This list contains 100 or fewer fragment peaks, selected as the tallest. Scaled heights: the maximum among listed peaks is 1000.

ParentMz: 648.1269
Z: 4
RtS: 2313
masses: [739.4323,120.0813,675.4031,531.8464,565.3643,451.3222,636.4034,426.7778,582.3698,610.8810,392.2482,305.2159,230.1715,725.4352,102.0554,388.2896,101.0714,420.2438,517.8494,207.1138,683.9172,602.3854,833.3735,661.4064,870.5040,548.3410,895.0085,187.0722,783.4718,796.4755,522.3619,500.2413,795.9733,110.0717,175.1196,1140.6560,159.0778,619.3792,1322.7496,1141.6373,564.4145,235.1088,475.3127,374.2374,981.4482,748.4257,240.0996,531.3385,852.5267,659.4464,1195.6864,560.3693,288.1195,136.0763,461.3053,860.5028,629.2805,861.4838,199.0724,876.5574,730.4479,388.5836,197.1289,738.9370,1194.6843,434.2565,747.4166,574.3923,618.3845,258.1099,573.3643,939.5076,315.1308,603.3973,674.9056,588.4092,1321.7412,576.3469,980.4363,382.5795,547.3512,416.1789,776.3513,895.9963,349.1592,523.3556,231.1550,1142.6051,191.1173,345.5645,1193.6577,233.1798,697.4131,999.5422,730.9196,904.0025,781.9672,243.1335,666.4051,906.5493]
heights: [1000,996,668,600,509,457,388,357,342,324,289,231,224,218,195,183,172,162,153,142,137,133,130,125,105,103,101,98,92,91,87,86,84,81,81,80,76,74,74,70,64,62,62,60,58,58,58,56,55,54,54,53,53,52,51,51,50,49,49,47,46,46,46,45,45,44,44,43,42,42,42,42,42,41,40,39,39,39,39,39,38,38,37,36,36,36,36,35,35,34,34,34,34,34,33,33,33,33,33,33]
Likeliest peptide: [+304.2071]-DK[+304.2071]PITGEQIESFANK[+304.2071]
ID confidence: near certain, 99%
Alternatives: none in contention
Elemental formula: C97[13C]21H192N22[15N]6O35
Theoretical neutral mass: 2588.4632 Da
Share of listed intensity explained: 68%
Backbone bonds with an ion: 13 of 14
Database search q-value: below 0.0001
From protein: THO complex subunit 1 (Thoc1, Q8R3N6)
Neutral mass: 2588.478 Da
What each peak is:
b8++ 739.4323
immonium F 120.0813
b7++ 675.4031
b4++ 531.8464
y2 565.3643
y1 451.3222
y3 636.4034
b2++ 426.7778
b5++ 582.3698
b6++ 610.8810
a1 392.2482
whole tag 305.2159
immonium E 102.0554
immonium Q 101.0714
b1 420.2438
int SF-CO 207.1138
y5 870.5040
y2-NH3 548.3410
b11-H2O++ 895.0085
int GE 187.0722
y4 783.4718
b9++ iso1 796.4755
int EQIE 500.2413
b9++ 795.9733
int TG 159.0778
y3-NH3 619.3792
int SF 235.1088
int EQ-H2O 240.0996
int TGE 288.1195
b10++ 860.5028
int EQ 258.1099
b5-H2O++ 573.3643
int GEQ 315.1308
y2-H2O 547.3512
int TGEQ 416.1789
y6 999.5422
b8-NH3++ 730.9196
int IE 243.1335

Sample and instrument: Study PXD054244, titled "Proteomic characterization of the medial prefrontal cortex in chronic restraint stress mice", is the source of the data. Species sampled: Mus musculus. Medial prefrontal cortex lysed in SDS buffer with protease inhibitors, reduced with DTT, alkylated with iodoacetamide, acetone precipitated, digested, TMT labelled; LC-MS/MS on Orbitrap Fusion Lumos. Experimental condition: material: medial prefrontal cortex. Proteolysis: trypsin. Instrument | Orbitrap Fusion Lumos.